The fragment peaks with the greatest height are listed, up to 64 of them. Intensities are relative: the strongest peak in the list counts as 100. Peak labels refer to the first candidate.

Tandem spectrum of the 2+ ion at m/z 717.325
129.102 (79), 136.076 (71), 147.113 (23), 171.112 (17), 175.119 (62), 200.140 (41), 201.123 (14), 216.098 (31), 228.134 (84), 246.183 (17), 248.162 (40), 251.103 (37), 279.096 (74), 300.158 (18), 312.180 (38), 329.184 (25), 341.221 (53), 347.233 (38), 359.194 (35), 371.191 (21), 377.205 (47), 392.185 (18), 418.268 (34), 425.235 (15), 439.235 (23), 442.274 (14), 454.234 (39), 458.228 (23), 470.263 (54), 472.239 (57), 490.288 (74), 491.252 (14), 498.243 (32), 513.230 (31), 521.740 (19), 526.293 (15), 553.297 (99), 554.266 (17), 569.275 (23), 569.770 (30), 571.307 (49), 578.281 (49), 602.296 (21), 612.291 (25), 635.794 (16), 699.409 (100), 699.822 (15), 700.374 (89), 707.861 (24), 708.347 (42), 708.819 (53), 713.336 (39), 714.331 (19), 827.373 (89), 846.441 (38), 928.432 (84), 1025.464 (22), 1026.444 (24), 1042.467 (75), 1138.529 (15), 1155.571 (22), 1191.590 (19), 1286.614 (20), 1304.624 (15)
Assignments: 175.119 [y1 +R] | 312.180 [y2 +H] | 498.243 [y4 +GE] | 612.291 [y5 +N] | 713.336 [y6 +T] | 827.373 [y7 +N] | 928.432 [y8 +T] | 1042.467 [y9 +N] | 521.740 [y9++] | 1155.571 [y10 +L] | 578.281 [y10++] | 635.794 [y11++ +D] | 279.096 [b2 +YD] | 392.185 [b3 +L] | 513.230 [y9-NH3++] | 1138.529 [y10-NH3] | 569.275 [y10-H2O++] | 569.770 [y10-NH3++] | 251.103 [a2] | 708.819 [precursor-NH3++] | 329.184 [int(LNT)] | 136.076 [imm Y]
Candidates:
* YDLNTNTNGEHR - 0.99
Mods: none
Elemental formula: C58H88N20O23
Theoretical neutral mass: 1432.6331 Da
Share of listed intensity explained: 38%
Precursor neutral mass: 1432.635 Da

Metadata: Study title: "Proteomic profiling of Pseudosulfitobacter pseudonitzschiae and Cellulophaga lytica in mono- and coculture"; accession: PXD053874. Species listed for the study: Cellulophaga lytica and Pseudosulfitobacter pseudonitzschiae. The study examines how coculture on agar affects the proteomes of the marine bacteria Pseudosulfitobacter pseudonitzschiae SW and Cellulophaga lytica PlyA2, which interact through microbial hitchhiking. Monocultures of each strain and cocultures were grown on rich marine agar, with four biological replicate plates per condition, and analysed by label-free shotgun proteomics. The proteins had been digested by trypsin. Measured on Orbitrap Exploris 480 (HCD).